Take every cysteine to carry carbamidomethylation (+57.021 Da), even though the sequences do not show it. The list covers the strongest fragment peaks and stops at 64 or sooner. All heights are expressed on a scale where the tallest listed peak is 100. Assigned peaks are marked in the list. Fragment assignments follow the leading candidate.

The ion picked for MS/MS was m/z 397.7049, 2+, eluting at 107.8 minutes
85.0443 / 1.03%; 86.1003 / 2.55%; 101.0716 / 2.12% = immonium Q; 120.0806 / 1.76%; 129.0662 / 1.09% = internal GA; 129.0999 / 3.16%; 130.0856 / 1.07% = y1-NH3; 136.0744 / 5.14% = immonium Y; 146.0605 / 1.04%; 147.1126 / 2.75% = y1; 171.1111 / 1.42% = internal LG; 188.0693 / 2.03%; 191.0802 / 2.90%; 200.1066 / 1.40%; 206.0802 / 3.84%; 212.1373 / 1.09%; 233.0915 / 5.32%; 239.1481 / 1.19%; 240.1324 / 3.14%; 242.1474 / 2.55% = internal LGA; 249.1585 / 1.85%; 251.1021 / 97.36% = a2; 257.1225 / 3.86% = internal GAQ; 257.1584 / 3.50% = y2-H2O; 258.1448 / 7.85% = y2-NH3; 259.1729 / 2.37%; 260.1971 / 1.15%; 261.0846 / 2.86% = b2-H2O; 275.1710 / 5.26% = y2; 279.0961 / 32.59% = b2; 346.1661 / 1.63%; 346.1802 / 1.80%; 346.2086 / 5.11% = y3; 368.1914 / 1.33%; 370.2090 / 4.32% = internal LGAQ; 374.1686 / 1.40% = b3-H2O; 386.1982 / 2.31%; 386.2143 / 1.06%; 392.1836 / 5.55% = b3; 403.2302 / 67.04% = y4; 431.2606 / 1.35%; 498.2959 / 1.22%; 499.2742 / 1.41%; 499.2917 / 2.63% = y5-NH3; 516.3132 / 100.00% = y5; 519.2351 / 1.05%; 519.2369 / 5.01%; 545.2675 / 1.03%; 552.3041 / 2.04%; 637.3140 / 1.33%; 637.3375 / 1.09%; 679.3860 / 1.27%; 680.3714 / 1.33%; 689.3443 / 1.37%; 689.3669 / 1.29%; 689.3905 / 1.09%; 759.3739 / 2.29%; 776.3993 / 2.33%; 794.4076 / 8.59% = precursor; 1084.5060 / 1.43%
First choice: DYLGAQK (near certain, 99%)
Formula: C35H55N9O12 | Explained intensity: 84% | Cleavages seen: 5 of 6 | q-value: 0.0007 | Observed mass: 793.395 Da

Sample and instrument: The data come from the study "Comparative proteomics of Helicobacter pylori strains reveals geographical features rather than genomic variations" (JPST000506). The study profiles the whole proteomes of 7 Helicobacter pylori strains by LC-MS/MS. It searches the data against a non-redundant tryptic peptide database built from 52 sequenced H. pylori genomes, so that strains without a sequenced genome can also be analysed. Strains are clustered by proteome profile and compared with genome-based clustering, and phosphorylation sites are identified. Bacterial cell lysates digested with trypsin, with phosphopeptide analysis; LC-MS/MS on Q Exactive and TripleTOF 5600 instruments. Sample details: organism: Helicobacter pylori. The sample was digested using trypsin.